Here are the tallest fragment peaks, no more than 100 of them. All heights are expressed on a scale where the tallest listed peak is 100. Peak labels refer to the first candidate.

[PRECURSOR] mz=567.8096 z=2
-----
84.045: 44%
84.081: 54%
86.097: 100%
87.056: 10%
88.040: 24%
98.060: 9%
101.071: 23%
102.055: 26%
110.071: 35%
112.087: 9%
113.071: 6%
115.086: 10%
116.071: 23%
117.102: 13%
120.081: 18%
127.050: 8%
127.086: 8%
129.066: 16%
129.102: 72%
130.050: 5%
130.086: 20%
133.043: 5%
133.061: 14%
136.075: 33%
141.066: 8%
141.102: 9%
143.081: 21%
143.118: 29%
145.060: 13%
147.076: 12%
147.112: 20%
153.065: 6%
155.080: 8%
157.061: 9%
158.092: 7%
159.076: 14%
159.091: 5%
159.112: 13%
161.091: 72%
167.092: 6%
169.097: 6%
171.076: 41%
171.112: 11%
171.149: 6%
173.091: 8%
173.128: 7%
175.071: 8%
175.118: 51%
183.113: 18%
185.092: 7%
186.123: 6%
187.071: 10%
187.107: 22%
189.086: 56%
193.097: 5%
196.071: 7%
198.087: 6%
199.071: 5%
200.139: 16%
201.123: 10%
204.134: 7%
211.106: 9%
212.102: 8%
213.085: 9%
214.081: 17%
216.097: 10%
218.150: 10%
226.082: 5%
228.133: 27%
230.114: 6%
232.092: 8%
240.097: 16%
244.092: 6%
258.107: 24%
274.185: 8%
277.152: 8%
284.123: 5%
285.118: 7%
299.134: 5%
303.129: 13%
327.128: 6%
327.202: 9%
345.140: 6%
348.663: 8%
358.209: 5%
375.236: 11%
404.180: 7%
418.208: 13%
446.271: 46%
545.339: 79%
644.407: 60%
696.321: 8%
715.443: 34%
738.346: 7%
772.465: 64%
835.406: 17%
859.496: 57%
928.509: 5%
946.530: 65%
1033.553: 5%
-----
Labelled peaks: 175.118 -> y1 +R, 274.185 -> y2 +V, 375.236 -> y3 +T, 446.271 -> y4 +A, 545.339 -> y5 +V, 644.407 -> y6 +V, 715.443 -> y7 +A, 772.465 -> y8 +G, 859.496 -> y9 +S, 946.530 -> y10 +S, 1033.553 -> y11 +S, 189.086 -> b2 +TS, 158.092 -> y1-NH3, 358.209 -> y3-NH3, 171.076 -> b2-H2O, 258.107 -> b3-H2O, 345.140 -> b4-H2O, 161.091 -> a2, 198.087 -> internal SGA-H2O, 214.081 -> internal SSG-H2O, 216.097 -> internal SGA, 228.133 -> internal GAV, 232.092 -> internal SSG, 303.129 -> internal SSGA, 327.202 -> internal GAVV, 112.087 -> imm R-NH3
Candidate peptides:
#1 TSSSGAVVATVR (confidence 0.99)
Mass error: +0.5 ppm
Bonds covered: 11 of 11
Source protein: Beta-adaptin appendage C-terminal subdomain domain-containing protein (AP4beta, B7G374)
Species: Phaeodactylum tricornutum
Order not shown by the fragments: none

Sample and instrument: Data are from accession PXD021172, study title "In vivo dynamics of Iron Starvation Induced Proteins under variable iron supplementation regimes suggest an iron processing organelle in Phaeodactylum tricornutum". The specimen is from Phaeodactylum tricornutum. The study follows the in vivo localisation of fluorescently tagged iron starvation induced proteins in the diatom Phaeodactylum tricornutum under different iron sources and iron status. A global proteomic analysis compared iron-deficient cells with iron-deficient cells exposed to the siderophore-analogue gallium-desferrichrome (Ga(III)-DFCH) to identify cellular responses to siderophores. Sample conditions: material: cells. Protein digestion was performed with trypsin. Spectrometer: Q Exactive Plus.